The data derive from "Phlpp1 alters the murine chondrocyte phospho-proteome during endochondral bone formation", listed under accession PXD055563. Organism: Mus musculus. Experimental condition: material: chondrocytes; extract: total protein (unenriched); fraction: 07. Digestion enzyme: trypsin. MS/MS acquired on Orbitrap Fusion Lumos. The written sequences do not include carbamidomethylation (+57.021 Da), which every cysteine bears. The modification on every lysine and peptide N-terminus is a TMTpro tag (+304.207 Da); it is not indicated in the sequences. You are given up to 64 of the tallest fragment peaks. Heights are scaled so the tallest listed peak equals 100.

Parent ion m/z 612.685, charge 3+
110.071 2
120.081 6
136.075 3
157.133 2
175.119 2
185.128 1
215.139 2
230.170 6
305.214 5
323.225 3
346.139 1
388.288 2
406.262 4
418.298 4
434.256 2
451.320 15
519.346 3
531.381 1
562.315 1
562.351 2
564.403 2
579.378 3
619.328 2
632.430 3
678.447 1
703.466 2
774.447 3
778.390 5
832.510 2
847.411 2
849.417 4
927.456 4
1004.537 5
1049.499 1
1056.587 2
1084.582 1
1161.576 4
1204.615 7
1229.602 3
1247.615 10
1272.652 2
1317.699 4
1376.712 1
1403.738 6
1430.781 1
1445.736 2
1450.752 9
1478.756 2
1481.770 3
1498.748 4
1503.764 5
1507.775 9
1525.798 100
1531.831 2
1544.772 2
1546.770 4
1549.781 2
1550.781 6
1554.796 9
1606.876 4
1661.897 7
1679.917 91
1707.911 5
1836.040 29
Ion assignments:
305.214 tag ion
406.262 b1
451.320 y1
519.346 b2
564.403 y2
632.430 b3
703.466 b4
832.510 b5
1004.537 y6
1056.587 a7
1084.582 b7
1204.615 y8
1272.652 b9
1317.699 y9
1430.781 y10
1836.040 precursor
Possible peptides:
1. TILAETEGMLK with a sodium ion in place of a proton (+21.982 Da); the site is not settled | possible
Observed mass: 1835.033 Da